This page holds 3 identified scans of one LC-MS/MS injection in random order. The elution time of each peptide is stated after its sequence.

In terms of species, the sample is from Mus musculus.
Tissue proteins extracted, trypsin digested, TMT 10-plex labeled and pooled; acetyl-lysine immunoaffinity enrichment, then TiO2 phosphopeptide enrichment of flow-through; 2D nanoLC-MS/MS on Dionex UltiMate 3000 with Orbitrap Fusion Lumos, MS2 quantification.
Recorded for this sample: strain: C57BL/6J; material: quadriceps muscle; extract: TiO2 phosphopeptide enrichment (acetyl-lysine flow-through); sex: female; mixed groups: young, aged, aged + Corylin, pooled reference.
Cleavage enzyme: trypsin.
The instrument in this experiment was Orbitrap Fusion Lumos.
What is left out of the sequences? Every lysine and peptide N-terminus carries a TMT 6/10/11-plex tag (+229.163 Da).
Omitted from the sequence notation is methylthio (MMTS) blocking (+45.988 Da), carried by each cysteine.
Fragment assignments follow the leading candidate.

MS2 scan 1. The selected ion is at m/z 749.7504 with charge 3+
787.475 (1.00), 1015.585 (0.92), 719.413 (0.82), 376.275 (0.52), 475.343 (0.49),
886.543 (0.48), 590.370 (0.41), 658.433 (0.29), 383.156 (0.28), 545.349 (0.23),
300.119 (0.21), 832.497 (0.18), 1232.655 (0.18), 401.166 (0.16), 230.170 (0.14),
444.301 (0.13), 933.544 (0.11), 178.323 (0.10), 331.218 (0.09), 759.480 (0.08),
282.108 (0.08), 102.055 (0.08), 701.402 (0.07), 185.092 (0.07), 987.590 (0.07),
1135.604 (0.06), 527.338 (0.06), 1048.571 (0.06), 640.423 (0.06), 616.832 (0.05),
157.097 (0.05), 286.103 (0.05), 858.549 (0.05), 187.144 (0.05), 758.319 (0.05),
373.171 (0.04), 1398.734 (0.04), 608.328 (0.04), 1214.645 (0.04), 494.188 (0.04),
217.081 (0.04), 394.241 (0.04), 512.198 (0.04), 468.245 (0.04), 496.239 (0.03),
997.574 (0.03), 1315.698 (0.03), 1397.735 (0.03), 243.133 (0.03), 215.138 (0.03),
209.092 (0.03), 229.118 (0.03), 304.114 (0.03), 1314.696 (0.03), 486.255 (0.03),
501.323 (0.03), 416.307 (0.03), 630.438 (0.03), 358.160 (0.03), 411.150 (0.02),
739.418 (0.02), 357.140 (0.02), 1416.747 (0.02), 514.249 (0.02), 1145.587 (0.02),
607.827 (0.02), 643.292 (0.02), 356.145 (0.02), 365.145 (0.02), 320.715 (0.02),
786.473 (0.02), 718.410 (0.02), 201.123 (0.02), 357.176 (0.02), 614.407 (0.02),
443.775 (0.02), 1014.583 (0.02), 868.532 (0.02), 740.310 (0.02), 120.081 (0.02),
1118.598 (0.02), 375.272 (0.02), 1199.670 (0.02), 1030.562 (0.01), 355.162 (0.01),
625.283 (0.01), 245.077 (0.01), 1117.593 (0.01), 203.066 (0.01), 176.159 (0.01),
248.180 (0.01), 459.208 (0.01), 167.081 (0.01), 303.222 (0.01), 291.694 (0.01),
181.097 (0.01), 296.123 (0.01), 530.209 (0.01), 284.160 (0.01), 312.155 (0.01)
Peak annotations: 376.275 = y1 +K, 475.343 = y2 +V, 590.370 = y3 +N[Deamidated], 719.413 = y4 +E, 832.497 = y5 +I, 933.544 = y6 +T, 1048.571 = y7 +D, 1135.604 = y8 +S, 1232.655 = y9 +P, 616.832 = y9 2+, 331.218 = b1 +T, 444.301 = b2 +I, 545.349 = b3 +T, 658.433 = b4 +L, 787.475 = b5 +E, 886.543 = b6 +V, 1015.585 = b7 +E, 1199.670 = b9 +PS, 1314.696 = b10 +D, 701.402 = y4-H2O, 1030.562 = y7-H2O, 1117.593 = y8-H2O, 1214.645 = y9-H2O, 607.827 = y9-H2O 2+, 527.338 = b3-H2O, 640.423 = b4-H2O, 868.532 = b6-H2O, 997.574 = b7-H2O, 1397.735 = b11-H2O, 303.222 = a1, 416.307 = a2, 630.438 = a4, 759.480 = a5, 858.549 = a6, 987.590 = a7, 157.097 = int PS-CO, 167.081 = int PS-H2O, 185.092 = int PS, 187.144 = int IT-CO, 201.123 = int EV-CO, 203.066 = int SD, 215.138 = int IT, 217.081 = int DT, 229.118 = int EV, 243.133 = int LE, 245.077 = int EN[Deamidated], 282.108 = int PSD-H2O, 286.103 = int SDT-H2O, 300.119 = int PSD, 304.114 = int SDT, 358.160 = int EVE, 401.166 = int PSDT, 459.208 = int DTIE, 514.249 = int PSDTI, 643.292 = int PSDTIE, 102.055 = E immonium, 230.170 = cleaved tag, 1118.598 = y8-H2O isotope, 1315.698 = b10 isotope, 1398.734 = b11-H2O isotope
Rank 1: TITLEVEPSDTIEN[Deamidated]VK (very high, 99%)
Recorded at 64.6 min

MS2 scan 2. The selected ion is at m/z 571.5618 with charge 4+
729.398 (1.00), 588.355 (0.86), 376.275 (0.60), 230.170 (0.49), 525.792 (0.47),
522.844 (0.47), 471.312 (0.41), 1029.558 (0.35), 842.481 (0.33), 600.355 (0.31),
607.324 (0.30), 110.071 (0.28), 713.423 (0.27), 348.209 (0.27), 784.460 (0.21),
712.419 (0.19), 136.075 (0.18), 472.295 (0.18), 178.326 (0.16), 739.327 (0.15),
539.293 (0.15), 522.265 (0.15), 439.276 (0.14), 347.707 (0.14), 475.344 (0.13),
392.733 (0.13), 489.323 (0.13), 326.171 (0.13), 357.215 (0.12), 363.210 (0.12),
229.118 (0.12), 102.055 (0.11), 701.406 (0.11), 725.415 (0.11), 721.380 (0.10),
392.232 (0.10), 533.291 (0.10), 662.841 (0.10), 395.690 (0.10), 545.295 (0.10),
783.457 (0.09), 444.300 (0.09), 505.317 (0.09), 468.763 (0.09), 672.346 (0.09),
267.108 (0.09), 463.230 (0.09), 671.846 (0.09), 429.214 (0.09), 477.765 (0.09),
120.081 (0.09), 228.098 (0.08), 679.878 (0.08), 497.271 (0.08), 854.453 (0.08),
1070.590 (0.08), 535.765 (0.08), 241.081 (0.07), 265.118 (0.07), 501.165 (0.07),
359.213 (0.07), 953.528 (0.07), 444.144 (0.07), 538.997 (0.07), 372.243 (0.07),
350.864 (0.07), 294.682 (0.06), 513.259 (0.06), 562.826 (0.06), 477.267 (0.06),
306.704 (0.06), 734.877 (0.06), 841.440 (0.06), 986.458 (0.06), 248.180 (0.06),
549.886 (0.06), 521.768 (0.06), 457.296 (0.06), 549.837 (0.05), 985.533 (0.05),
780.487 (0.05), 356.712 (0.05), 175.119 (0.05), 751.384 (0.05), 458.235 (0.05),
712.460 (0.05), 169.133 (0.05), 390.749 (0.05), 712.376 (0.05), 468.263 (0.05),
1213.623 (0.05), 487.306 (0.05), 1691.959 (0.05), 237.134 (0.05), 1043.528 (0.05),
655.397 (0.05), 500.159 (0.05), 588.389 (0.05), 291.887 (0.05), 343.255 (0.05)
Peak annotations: 376.275 = y1 +K, 588.355 = y3 +PD, 294.682 = y3 2+, 725.415 = y4 +H, 363.210 = y4 2+, 854.453 = y5 +E, 953.528 = y6 +V, 477.267 = y6 2+, 525.792 = y7 2+ +P, 350.864 = y7 3+, 607.324 = y8 2+ +Y, 671.846 = y9 2+ +Q[Deamidated], 721.380 = y10 2+ +V, 359.213 = b1 +E, 472.295 = b2 +L, 600.355 = b3 +Q, 729.398 = b4 +E, 842.481 = b5 +L, 1070.590 = b7 +VQ[Deamidated], 468.263 = y6-H2O 2+, 662.841 = y9-H2O 2+, 712.376 = b4-NH3, 444.300 = a2, 701.406 = a4, 229.118 = int VQ[Deamidated], 267.108 = int EH, 326.171 = int PVE, 463.230 = int PVEH, 102.055 = E immonium, 110.071 = H immonium, 136.075 = Y immonium, 230.170 = cleaved tag, 672.346 = y9 2+ isotope
Rank 1: ELQELVQ[Deamidated]YPVEHPDK (very high, 98%)
Recorded at 63.5 min

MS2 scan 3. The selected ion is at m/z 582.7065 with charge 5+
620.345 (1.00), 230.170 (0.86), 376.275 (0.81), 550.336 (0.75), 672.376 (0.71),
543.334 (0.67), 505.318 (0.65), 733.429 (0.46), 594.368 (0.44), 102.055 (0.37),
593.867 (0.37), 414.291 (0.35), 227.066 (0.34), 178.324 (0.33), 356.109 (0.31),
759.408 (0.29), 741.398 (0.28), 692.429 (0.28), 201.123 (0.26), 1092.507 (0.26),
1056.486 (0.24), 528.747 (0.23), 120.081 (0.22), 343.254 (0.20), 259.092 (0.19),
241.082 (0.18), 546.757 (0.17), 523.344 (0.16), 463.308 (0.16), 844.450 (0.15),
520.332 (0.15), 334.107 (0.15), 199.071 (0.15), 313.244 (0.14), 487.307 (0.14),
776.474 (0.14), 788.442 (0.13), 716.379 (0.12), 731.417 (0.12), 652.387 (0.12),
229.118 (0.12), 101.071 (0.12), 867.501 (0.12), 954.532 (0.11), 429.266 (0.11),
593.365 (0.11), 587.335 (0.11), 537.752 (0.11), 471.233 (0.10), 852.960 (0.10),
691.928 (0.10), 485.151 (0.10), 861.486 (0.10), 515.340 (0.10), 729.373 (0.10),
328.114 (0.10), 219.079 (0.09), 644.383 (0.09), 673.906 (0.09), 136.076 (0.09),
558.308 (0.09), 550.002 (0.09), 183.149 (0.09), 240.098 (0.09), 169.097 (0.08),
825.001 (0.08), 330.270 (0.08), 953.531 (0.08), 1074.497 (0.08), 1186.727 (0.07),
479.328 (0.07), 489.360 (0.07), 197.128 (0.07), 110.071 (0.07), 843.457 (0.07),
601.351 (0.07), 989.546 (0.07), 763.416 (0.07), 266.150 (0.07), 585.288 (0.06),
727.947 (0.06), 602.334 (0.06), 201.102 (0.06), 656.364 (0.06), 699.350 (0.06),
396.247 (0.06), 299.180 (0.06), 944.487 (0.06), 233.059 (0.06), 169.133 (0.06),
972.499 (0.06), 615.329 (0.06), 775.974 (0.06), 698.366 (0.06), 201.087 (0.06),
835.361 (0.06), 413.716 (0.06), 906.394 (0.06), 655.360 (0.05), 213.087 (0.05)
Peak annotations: 376.275 = y1 +K, 505.318 = y2 +E, 620.345 = y3 +D, 733.429 = y4 +L, 861.486 = y5 +Q, 989.546 = y6 +Q, 673.906 = y7 2+ +K, 731.417 = y8 2+ +D, 788.442 = y9 2+ +N, 852.960 = y10 2+ +E, 343.254 = b1 +L, 414.291 = b2 +A, 543.334 = b3 +Q[Deamidated], 672.376 = b4 +E, 759.408 = b5 +S, 487.307 = y2-H2O, 602.334 = y3-H2O, 741.398 = b5-H2O, 515.340 = a3, 644.383 = a4, 587.335 = int NDK, 601.351 = int DKQ, 716.379 = int ENDK, 101.071 = Q immonium, 102.055 = E immonium, 230.170 = cleaved tag
Rank 1: LAQ[Deamidated]ESTMDVENDKQQLDEK (very high, 99%)
Recorded at 62.1 min